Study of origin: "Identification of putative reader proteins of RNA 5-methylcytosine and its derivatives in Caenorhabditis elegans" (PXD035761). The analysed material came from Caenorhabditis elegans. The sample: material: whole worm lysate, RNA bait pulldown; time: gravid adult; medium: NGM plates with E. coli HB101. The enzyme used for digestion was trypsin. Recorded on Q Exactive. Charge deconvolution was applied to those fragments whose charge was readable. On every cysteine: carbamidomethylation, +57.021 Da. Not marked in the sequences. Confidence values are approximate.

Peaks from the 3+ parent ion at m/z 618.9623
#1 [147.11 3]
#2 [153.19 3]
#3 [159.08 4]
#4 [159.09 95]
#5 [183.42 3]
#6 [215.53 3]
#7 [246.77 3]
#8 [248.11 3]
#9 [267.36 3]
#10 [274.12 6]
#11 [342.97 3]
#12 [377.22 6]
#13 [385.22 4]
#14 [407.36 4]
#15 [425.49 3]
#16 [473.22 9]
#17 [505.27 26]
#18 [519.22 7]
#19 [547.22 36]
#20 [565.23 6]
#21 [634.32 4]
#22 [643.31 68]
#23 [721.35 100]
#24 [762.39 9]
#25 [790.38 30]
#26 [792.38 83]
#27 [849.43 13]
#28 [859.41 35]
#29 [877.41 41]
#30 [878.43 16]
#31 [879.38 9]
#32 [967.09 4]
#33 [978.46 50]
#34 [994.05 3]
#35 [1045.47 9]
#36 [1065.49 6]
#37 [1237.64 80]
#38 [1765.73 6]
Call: RLDSGNFSWASEQTTR - 99%
PTMs: none; Mass error: -0.3 ppm; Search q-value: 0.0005; Termini: one end was not made by the enzyme; Order not shown by the fragments: R1-D3, S4-N6, T14-R16
Peak labels: 159.08 [internal AS], 159.09 [imm W], 274.12 [internal SW], 377.22 [y3], 385.22 [b3], 505.27 [y4], 634.32 [y5], 643.31 [b6], 721.35 [y6], 762.39 [a7], 790.38 [b7], 792.38 [y7], 859.41 [b8-H2O], 877.41 [b8], 978.46 [y8], 1045.47 [b9-H2O], 1065.49 [y9]